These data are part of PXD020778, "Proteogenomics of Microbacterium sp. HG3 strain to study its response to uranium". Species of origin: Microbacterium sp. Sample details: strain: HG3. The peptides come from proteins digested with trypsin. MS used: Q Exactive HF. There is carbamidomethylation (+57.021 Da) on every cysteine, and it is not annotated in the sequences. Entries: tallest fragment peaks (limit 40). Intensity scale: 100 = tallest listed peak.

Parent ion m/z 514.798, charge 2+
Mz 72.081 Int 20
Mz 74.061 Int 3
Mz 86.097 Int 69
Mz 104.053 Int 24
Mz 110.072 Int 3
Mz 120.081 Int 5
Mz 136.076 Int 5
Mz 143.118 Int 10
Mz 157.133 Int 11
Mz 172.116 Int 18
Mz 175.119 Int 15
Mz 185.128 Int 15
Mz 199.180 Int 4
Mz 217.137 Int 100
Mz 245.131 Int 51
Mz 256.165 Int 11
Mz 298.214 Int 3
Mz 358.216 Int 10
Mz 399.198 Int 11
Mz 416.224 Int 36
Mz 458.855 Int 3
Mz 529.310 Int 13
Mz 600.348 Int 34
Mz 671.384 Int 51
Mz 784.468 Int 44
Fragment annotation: 175.119 y_1+ | 416.224 y_4+ | 529.310 y_5+ | 600.348 y_6+ | 671.384 y_7+ | 784.468 y_8+ | 245.131 b_2+ | 358.216 b_3+ | 399.198 y_4-NH3+ | 217.137 a_2+ | 157.133 internal LA-CO | 185.128 internal LA | 256.165 internal LAA | 298.214 internal LLA | 86.097 imm. L/I | 104.053 imm. M
Interpretation: MLLAALPGSR
Confidence in the match: high, 99%
Mods: none; Elemental formula: C45H81N13O12S; Share of listed intensity explained: 87%; Neutral mass: 1027.581 Da; Stretches of unproven order: M1-L2, P7-S9